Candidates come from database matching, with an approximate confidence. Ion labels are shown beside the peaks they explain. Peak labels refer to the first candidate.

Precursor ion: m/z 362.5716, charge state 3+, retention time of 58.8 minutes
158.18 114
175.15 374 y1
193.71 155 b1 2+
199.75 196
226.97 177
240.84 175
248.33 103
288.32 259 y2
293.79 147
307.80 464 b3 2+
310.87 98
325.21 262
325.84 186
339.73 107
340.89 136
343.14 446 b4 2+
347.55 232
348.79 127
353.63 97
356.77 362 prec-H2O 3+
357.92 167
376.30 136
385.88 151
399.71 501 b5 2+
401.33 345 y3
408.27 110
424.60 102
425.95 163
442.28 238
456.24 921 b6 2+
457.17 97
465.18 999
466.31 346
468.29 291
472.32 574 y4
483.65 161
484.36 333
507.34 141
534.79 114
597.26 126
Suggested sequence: [TMT6plex]-RVEALIR
Probability: 0.60
Other contenders: [TMT6plex]-RVEALLR (0.35)
The I/L forms fit the peaks equally well.
Neutral mass: 1084.693 Da

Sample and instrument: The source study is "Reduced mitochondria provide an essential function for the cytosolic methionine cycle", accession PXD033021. The sample was obtained from Paratrimastix pyriformis. Sample conditions: material: cells; tmt channels: differential centrifugation subcellular fractions (LOPIT). Digested with trypsin. Which instrument and fragmentation? Orbitrap Fusion and CID. The fragment scans are low resolution (about ±0.5 m/z).